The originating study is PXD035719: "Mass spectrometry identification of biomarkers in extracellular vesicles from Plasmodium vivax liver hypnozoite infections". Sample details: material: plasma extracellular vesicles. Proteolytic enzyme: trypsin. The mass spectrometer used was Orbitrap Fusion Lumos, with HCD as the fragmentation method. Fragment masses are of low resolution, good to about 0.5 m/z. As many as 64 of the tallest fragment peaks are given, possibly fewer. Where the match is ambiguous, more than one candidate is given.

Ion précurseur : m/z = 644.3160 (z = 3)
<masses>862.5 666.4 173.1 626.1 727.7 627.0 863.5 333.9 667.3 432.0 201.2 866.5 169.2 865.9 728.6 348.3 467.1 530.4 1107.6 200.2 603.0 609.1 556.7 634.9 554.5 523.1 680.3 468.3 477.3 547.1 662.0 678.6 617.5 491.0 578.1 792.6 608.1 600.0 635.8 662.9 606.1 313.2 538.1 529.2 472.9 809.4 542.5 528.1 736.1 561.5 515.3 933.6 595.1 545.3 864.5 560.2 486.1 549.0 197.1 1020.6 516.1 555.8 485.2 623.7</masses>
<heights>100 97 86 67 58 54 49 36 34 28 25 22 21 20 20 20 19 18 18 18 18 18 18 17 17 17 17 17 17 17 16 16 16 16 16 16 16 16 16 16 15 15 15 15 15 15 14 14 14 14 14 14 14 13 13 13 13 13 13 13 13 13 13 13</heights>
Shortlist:
- TVM(ox)LDTFSSAPVPQHER | confident, 99%
PTMs: oxidation on M3 | Precursor mass error: +0.4 ppm | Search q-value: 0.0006 | Observed mass: 1929.926 Da
Annotated peaks:
- a2, 173.1
- b2, 201.2
- y5^2, 333.9
- b3, 348.3
- y7^2, 432.0
- y10^2, 554.5
- y5, 666.4
- y5+i, 667.3
- y12^2, 678.6
- y13^2, 736.1
- y14^2, 792.6
- y7, 862.5
- y7+i, 863.5
- y15^2, 865.9
- y8, 933.6
- y9, 1020.6
- y10, 1107.6